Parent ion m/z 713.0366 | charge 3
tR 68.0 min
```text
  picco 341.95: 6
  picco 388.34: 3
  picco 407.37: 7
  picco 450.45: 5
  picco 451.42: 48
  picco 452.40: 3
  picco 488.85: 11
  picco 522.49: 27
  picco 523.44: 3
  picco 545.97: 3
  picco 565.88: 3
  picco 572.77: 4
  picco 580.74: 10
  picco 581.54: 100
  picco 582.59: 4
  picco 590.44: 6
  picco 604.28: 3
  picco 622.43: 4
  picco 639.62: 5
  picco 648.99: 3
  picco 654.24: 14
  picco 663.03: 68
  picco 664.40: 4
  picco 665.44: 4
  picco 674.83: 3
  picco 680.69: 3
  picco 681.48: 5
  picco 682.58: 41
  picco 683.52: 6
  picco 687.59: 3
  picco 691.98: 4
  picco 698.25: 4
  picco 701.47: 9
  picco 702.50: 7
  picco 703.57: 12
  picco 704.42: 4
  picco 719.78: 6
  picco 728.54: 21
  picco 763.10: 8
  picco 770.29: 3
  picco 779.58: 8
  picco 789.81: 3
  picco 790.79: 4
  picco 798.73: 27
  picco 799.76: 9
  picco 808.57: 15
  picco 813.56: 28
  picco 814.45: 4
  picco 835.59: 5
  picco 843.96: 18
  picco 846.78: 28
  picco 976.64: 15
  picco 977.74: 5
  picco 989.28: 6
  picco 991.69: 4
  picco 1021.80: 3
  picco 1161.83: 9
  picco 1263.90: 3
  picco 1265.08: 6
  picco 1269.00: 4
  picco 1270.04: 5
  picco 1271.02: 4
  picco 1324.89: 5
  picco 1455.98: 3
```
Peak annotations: 451.42 = y1 | 522.49 = y2 | 682.58 = y3 | 341.95 = y3++ | 813.56 = y4 | 407.37 = y4++ | 590.44 = b3 | 703.57 = b4 | 545.97 = b8++ | 1324.89 = b10 | 663.03 = b10++ | 1455.98 = b11 | 728.54 = b11++ | 808.57 = b12++ | 843.96 = b13++ | 654.24 = b10-H2O++ | 488.85 = b7++ or y5++ | 581.54 = y7++ or b9++ | 976.64 = y5 or b7 | 1161.83 = y7 or b9 | 452.40 = y1 iso1 | 523.44 = y2 iso1 | 683.52 = y3 iso1 | 704.42 = b4 iso1 | 814.45 = y4 iso1
Candidate: [TMTpro]-ADVLSGENAYMC[Carbamidomethyl]AK[TMTpro] [99%]
Calculated monoisotopic mass: 2136.0841 Da | Cleavages seen: 7 of 13 | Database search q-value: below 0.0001 | Protein match: Ubiquitin carboxyl-terminal hydrolase 36 (USP36, Q9P275) | Position in protein: 291-304 | Taxon: Homo sapiens | Precursor neutral mass: 2136.088 Da | Residues the ladder does not order: A1-V3, S5-N8, A9-Y10

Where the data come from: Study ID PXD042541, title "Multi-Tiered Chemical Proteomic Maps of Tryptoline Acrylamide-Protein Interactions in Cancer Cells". Sample organism: Homo sapiens. Experimental condition: strain: Ramos; material: cells. Peptides were generated by digestion with trypsin. Which fragmentation method? CID. Expect fragment mass errors of up to 0.5 m/z.